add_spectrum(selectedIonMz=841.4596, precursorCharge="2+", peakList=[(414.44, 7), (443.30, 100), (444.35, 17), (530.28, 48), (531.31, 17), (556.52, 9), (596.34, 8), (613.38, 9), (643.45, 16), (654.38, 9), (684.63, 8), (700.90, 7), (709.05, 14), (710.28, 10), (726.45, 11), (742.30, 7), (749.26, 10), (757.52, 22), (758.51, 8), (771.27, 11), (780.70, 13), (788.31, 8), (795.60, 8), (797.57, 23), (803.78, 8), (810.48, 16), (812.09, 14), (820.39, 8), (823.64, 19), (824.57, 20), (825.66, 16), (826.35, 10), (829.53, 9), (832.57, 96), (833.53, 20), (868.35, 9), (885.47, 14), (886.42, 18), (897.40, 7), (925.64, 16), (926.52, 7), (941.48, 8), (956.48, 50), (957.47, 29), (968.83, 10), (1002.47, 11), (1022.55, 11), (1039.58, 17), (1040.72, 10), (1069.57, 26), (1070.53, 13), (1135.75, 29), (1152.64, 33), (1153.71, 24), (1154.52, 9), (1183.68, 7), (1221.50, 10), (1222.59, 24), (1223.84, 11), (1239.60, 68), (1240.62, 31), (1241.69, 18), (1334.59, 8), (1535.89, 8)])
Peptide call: QLEEILAQNLSPAQK (prob. 0.99)
Modifications: none | Molecular formula: C73H124N20O25 | Theoretical neutral mass: 1680.9046 Da | Share of listed intensity explained: 67% | Cleavages seen: 8 of 14 | Measured neutral mass: 1680.905 Da
Peak labels: 443.30 y4; 444.35 y4 isotope; 530.28 y5; 531.31 y5 isotope; 596.34 b5-17; 613.38 b5; 643.45 y6; 726.45 b6; 757.52 y7; 758.51 y7 isotope; 797.57 b7; 832.57 parent-18^2; 885.47 y8; 897.40 a8; 925.64 b8; 926.52 b8 isotope; 956.48 y9; 957.47 y9 isotope; 1022.55 b9-17; 1039.58 b9; 1040.72 b9 isotope; 1069.57 y10; 1070.53 y10 isotope; 1135.75 b10-17; 1152.64 b10; 1153.71 b10 isotope; 1222.59 b11-17; 1239.60 b11; 1240.62 b11 isotope; 1535.89 b14

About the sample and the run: Organisms in this study: Bathymodiolus thermophilus and Bathymodiolus azoricus. Sample conditions: material: gill tissue. Protein digestion was performed with trypsin. Fragment masses are of low resolution, good to about 0.5 m/z.